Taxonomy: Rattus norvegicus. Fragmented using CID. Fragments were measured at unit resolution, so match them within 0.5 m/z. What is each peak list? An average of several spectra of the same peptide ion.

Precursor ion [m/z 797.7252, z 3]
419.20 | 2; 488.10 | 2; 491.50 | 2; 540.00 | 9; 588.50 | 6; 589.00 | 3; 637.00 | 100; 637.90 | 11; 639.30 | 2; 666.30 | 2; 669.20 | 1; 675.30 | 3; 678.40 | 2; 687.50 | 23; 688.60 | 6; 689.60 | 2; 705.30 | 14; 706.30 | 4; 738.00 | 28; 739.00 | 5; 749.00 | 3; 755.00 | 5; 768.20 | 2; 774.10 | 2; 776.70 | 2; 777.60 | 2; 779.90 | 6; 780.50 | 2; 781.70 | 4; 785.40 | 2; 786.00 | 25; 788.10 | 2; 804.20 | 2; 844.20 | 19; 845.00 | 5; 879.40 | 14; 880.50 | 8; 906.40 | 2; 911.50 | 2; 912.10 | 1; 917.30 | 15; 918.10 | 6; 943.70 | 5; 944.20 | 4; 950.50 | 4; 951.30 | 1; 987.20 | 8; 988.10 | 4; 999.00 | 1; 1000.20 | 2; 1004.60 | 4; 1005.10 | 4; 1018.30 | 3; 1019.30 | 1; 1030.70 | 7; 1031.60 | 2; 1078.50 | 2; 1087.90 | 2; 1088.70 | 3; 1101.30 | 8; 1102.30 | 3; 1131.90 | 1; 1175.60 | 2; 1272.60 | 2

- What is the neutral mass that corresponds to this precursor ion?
  The calculation (m/z − 1.00728) × 3 returns 2390.154 Da.

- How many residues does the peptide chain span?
  Residue count: 22.

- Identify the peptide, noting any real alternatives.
  [Acetyl]-SSDSSQAVITTPPPPSMPHKER
Estimated confidence: very strong, 99%

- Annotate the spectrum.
  y9^2+: 540.00
y10^2+: 588.50
y11^2+: 637.00
y12^2+ or y19^3+: 687.50
b7: 705.30
b7 13C: 706.30
y13^2+: 738.00
y15^2+: 844.20
y16^2+: 879.40
b9: 917.30
y17^2+: 943.70
y18^2+: 987.20
b10: 1018.30
b10 13C: 1019.30
y19^2+: 1030.70
y9: 1078.50
y10: 1175.60

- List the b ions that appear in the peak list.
  b7, b9 and b10.

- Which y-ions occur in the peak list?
  y9, y10, y11, y13, y15, y16, y17, y18 and y19.

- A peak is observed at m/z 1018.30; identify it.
  m/z 1018.30 is labelled b10, which refers to the first 10 residues (SSDSSQAVIT), charge 1+.

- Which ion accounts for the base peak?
  mz=637.00; ion=y11^2+; description=the last 11 residues (PPPPSMPHKER), charge 2+